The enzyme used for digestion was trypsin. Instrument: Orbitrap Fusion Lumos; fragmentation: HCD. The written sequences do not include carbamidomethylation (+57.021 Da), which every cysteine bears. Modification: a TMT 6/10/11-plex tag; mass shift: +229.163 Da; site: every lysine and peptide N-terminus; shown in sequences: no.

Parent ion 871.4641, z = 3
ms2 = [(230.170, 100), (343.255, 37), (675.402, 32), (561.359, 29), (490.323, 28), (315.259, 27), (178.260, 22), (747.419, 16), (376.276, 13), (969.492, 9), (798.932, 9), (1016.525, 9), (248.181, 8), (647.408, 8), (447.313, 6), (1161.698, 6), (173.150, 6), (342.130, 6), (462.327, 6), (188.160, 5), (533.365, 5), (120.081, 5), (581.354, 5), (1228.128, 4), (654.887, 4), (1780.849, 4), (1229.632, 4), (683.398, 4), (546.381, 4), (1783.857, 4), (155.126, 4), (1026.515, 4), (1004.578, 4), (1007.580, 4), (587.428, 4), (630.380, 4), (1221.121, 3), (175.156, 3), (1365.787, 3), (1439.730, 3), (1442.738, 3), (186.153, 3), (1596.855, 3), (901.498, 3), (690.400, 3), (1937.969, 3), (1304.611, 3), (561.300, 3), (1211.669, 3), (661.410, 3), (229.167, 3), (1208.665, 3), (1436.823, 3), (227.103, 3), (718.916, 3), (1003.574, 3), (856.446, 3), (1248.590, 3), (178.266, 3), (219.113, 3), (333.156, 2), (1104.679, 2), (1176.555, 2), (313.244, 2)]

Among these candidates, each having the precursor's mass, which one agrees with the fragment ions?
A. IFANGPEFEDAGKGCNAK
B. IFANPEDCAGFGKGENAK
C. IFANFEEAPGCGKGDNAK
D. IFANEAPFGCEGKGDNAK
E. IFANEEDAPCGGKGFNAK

B, i.e. IFANPEDCAGFGKGENAK.

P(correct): 99%
Explained peaks: 230.17: intact tag, 343.26: b1, 675.40: b4, 561.36: b3, 490.32: b2, 315.26: a1, 747.42: y5, 376.28: y1, 969.49: y14²⁺, 798.93: y11²⁺, 1016.53: b7, 647.41: a4, 447.31: y2, 1161.70: y7, 342.13: internal PED, 462.33: a2, 533.37: a3, 120.08: imm(F), 581.35: y7²⁺, 654.89: y8²⁺, 683.40: y9²⁺, 1026.52: b15²⁺, 1365.79: y9, 1596.86: y11, 901.50: b6, 690.40: y4, 1937.97: y14, 1304.61: b10, 1436.82: y10, 227.10: internal PE, 718.92: y10²⁺, 856.45: y12²⁺, 219.11: internal FA, 333.16: internal FAN, 1104.68: y6, 1176.56: b8